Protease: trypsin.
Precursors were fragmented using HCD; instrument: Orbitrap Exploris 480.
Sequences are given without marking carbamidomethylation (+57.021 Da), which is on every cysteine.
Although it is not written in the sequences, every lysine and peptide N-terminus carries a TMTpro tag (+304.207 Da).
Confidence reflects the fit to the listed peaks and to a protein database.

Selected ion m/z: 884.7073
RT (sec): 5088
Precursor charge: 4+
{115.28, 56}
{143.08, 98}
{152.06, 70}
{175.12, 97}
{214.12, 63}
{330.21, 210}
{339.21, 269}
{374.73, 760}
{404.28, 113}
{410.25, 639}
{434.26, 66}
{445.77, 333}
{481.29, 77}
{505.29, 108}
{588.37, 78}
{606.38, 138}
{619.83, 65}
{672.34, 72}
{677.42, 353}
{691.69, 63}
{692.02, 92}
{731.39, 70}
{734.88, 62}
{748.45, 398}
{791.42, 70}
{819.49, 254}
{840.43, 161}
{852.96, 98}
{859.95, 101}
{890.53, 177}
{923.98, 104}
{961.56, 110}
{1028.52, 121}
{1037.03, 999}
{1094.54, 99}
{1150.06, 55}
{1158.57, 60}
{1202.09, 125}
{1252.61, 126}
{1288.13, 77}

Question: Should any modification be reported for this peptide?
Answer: The answer is no.

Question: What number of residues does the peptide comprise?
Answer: It has 31 residues.

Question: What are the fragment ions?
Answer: 175.12 y1 +R; 672.34 y6; 840.43 y8 +PA; 619.83 y11(2+) +LRE; 734.88 y13(2+) +TE; 791.42 y14(2+) +L; 859.95 y15(2+) +H; 923.98 y16(2+) +Q; 1037.03 y18(2+) +PE; 691.69 y18(3+); 1094.54 y19(2+) +D; 1158.57 y20(2+) +Q; 1202.09 y21(2+) +S; 1252.61 y22(2+) +T; 1288.13 y23(2+) +A; 404.28 b1 +V; 606.38 b3 +TT; 677.42 b4 +A; 748.45 b5 +A; 819.49 b6 +A; 890.53 b7 +A; 961.56 b8 +A; 1028.52 y18-NH3(2+); 1150.06 y20-NH3(2+); 588.37 b3-H2O; 143.08 int(AA); 214.12 int(AAA); 692.02 y18(3+) 13C

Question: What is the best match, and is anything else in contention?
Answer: VTTAAAAAATSQDPEQHLTELREPAPGTNQR
Reliability: 0.99